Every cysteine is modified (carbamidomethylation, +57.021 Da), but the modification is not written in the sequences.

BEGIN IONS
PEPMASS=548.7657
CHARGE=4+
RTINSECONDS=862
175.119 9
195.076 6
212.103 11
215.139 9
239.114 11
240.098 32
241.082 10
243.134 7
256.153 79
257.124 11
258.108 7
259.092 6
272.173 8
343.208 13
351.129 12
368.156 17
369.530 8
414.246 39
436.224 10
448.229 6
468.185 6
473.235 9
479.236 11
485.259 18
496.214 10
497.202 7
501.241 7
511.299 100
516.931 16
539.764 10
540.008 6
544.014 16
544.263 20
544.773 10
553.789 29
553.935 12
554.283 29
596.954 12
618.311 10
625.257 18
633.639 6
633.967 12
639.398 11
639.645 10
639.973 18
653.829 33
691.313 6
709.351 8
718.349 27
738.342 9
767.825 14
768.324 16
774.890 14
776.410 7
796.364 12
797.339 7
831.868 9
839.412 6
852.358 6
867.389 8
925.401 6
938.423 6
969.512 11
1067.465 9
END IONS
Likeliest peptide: QQQEELEAEHGTGDKPAAPR as its M+1 isotope, very likely
Modifications: none
Chemical formula: C90H143N29O35
Theoretical neutral mass: 2190.0301 Da
Share of listed intensity explained: 76%
Source protein: Bystin (BYSL, Q13895)
Observed mass: 2191.034 Da (M+1 peak)
Residues whose order the peaks leave open: Q3-E4, G11-D14
What each peak is: 175.12 is y1 +R, 272.17 is y2 +P, 343.21 is y3 +A, 414.25 is y4 +A, 511.30 is y5 +P, 256.15 is y5^2, 639.40 is y6 +K, 969.51 is y10, 485.26 is y10^2, 553.79 is y11^2 +H, 369.53 is y11^3, 618.31 is y12^2 +E, 653.83 is y13^2 +A, 436.22 is y13^3, 718.35 is y14^2 +E, 479.24 is y14^3, 774.89 is y15^2 +L, 516.93 is y15^3, 839.41 is y16^2 +E, 257.12 is b2 +QQ, 709.35 is y14-H2O^2, 239.11 is b2-H2O, 240.10 is b2-NH3, 368.16 is b3-NH3, 496.21 is b4-H2O, 497.20 is b4-NH3, 625.26 is b5-H2O, 738.34 is b6-H2O, 867.39 is b7-H2O, 938.42 is b8-H2O, 1067.47 is b9-H2O, 767.83 is b14-H2O^2, 831.87 is b15-H2O^2, 544.01 is parent-H2O^4, 544.26 is parent-NH3^4, 215.14 is internal EL-CO, 241.08 is internal EE-H2O, 243.13 is internal EL, 258.11 is internal QE, 259.09 is internal EE, 768.32 is b14-H2O^2 M+1

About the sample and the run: Sample source (organism): Homo sapiens. Conditions of this sample: run type: fraction series; strain: Hep3B; material: cells; health: hepatocellular carcinoma; method: Q Exactive, data-dependent LC-MS/MS; fraction: fraction 14. Acquired with HCD fragmentation.